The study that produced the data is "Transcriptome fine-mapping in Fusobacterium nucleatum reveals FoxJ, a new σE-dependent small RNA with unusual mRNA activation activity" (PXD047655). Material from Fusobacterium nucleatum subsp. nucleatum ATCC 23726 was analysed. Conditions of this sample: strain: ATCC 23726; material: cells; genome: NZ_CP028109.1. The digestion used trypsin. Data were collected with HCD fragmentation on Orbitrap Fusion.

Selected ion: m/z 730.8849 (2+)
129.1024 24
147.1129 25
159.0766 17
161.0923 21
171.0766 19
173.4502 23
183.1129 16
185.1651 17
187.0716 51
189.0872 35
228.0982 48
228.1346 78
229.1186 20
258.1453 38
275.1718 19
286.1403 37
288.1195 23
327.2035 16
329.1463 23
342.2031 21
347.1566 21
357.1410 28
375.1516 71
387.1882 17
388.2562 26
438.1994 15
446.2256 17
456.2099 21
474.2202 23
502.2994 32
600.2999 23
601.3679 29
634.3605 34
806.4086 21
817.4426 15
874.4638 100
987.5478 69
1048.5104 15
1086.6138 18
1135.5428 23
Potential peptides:
1) STGEVIGTDVNLQK - 99%
Monoisotopic mass: 1459.7518 Da | Cleavages seen: 10 of 13 | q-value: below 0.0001 | From protein: Carbamoyl phosphate synthase large chain (carB, Q8RG86) | Location: 906-919 | Species: Fusobacterium nucleatum | Measured neutral mass: 1459.755 Da
Annotation: 147.11: y1 +K, 275.17: y2 +Q, 388.26: y3 +L, 502.30: y4 +N, 601.37: y5 +V, 817.44: y7 +TD, 874.46: y8 +G, 987.55: y9 +I, 1086.61: y10 +V, 189.09: b2 +ST, 375.15: b4 +GE, 474.22: b5 +V, 129.10: y1-H2O, 258.15: y2-NH3, 171.08: b2-H2O, 228.10: b3-H2O, 357.14: b4-H2O, 456.21: b5-H2O, 161.09: a2, 347.16: a4, 446.23: a5, 159.08: TG internal, 187.07: GE internal, 228.13: NL internal, 229.12: EV internal, 286.14: GEV internal, 288.12: TGE internal, 327.20: VNL internal, 329.15: DVN internal, 342.20: EVI internal, 387.19: TGEV internal